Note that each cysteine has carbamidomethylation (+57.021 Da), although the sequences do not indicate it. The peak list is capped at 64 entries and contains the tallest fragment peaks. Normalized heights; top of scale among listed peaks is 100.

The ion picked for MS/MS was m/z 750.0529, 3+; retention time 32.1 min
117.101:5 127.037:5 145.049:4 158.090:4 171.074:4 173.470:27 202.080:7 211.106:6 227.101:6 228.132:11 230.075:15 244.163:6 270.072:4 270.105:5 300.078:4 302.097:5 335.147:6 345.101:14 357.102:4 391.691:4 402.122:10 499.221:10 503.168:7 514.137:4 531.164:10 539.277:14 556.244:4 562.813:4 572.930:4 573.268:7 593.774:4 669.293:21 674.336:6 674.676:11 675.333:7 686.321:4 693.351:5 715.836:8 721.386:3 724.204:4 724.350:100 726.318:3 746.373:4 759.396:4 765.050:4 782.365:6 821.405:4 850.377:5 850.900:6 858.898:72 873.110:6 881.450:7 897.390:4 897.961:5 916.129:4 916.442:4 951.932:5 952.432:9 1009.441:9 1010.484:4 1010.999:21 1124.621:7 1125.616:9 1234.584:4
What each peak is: 1010.999 y19²⁺; 228.132 b2; 674.676 y19³⁺ 13C; 1125.616 y10 13C; 1124.621 y10; 674.336 y19³⁺; 244.163 y2; 211.106 b2-NH3; 897.961 y17²⁺; 562.813 y10²⁺
Proposed peptides:
1) VQPEADGVQAEPPKEAETKPK, 0.60

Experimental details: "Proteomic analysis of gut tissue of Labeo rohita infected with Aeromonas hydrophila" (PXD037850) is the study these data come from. The sample was sourced from Labeo rohita. The peptides come from proteins digested with trypsin. Setup: Orbitrap Fusion, HCD.